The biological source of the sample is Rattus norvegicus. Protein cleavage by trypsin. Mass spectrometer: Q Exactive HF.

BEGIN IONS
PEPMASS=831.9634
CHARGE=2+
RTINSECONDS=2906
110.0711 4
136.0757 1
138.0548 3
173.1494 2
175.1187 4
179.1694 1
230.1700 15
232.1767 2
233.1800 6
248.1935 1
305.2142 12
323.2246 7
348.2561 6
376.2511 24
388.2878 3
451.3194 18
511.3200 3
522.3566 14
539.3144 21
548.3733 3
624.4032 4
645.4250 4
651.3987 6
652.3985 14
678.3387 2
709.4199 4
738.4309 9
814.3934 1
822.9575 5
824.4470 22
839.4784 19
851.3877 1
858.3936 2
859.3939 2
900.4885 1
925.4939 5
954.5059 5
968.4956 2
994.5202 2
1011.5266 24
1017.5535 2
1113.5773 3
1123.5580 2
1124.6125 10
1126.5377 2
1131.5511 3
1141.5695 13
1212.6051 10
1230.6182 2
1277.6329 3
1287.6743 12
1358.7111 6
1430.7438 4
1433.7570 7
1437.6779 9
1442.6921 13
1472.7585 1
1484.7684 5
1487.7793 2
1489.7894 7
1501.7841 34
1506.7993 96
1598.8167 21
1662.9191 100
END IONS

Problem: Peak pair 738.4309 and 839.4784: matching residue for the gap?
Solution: Between the peaks lies a gap of 101.0475, matching threonine (T), for which the residue mass is 101.0477.

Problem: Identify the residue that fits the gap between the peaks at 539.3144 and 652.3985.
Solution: Measured gap 113.0841 versus residue mass 113.0841: a match to leucine or isoleucine (L/I).

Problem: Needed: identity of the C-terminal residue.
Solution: Lysine, written K.

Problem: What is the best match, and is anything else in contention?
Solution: [TMTpro]-AYLGDTSEAK[TMTpro]
Match confidence: very high, 99%

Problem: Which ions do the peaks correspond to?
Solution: imm Y (136.0757); tag ion (305.2142); a1 (348.2561); b1 (376.2511); y1 (451.3194); a2 (511.3200); y2 (522.3566); b2 (539.3144); a3 (624.4032); y3 (651.3987); b3 (652.3985); b4 (709.4199); y4 (738.4309); parent-H2O++ (822.9575); b5 (824.4470); y5 (839.4784); b6 (925.4939); y6 (954.5059); b7-H2O (994.5202); y7 (1011.5266); a8 (1113.5773); b8-H2O (1123.5580); y8 (1124.6125); b8 (1141.5695); b9 (1212.6051); y9 (1287.6743); parent (1662.9191)

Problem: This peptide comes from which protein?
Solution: GRB10 interacting GYF protein 2 (Gigyf2, A0A096MKC0), residues 1181 to 1190 (shared; other genes: 1).

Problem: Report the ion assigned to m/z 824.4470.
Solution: The identity of the m/z 824.4470 peak is b5: the first 5 residues (AYLGD), charge 1+.